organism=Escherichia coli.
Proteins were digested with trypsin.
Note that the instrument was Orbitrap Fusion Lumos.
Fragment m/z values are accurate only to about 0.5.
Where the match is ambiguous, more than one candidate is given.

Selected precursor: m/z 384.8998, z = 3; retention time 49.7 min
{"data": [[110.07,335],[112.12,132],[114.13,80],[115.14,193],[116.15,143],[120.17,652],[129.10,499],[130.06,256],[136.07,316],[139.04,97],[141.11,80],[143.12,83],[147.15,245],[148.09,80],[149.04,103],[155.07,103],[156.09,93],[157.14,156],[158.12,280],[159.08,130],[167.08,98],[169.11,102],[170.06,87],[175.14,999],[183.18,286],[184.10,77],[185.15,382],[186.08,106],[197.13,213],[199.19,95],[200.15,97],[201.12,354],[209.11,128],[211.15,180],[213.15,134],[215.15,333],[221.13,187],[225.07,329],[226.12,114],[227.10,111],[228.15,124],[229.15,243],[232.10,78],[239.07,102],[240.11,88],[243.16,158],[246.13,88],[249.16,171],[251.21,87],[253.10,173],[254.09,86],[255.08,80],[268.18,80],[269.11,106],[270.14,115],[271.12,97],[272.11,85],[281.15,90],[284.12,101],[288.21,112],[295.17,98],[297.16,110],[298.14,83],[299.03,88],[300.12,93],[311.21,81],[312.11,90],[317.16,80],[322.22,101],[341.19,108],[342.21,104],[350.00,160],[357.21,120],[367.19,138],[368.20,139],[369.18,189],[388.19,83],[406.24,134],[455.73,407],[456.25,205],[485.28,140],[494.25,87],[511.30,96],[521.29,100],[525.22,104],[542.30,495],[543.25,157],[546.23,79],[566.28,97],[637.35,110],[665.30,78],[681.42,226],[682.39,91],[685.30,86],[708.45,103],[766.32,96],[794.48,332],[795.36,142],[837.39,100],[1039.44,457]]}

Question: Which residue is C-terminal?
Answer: It is arginine (R).

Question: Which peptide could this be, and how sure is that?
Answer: IEVLRGPAAAR
ID confidence: 99%

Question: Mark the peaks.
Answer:
- y(1), 175.14
- y(6), 542.30
- y(10), 1039.44
- y(9)++, 455.73
- a(2), 215.15
- b(2)-H2O, 225.07
- y(7)++, 350.00
- b(2) or y(5)++, 243.16
- y(6) M+1, 543.25
- y(1)-H2O, 157.14
- y(5), 485.28
- y(8)++, 406.24
- y(2), 246.13
- y(4), 388.19
- y(3), 317.16

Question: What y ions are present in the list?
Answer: y1, y2, y3, y4, y5, y6, y7, y8, y9 and y10.

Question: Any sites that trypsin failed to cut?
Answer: 1 missed, following R5.